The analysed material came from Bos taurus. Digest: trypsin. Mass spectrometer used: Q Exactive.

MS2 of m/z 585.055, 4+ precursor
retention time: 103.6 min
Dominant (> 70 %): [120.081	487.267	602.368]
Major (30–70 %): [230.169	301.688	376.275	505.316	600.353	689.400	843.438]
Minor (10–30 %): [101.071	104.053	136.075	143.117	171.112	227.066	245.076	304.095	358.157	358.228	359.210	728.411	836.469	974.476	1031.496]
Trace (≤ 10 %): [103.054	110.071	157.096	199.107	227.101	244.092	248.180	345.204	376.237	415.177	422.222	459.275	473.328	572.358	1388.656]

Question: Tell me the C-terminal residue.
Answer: K = lysine.

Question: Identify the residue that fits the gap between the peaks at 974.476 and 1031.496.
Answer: A difference of 57.020 is observed; it matches glycine (G), residue mass 57.021.

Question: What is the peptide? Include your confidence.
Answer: (tmt)-EQLQDMGLEDLFSPEK(tmt)
Estimated confidence: high, 99%

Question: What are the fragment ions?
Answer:
101.071: immonium Q
104.053: immonium M
120.081: immonium F
143.117: internal GL-28
171.112: internal GL
199.107: internal PE-28
227.066: internal ED-18
227.101: internal PE
230.169: cleaved tag
244.092: internal QD
245.076: internal ED
301.688: y3^2+
304.095: internal DMG
345.204: y4^2+
358.157: internal LED
359.210: b1
376.275: y1
459.275: a2
487.267: b2
505.316: y2
572.358: a3
600.353: b3
602.368: y3
689.400: y4
728.411: b4
836.469: y5
843.438: b5
974.476: b6
1031.496: b7
1388.656: b10

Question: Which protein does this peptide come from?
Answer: Antithrombin-III (SERPINC1, P41361), residues 366 to 381.

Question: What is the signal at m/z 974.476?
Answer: m/z: 974.476 | Ion: b6 | Description: the first 6 residues (EQLQDM), charge 1+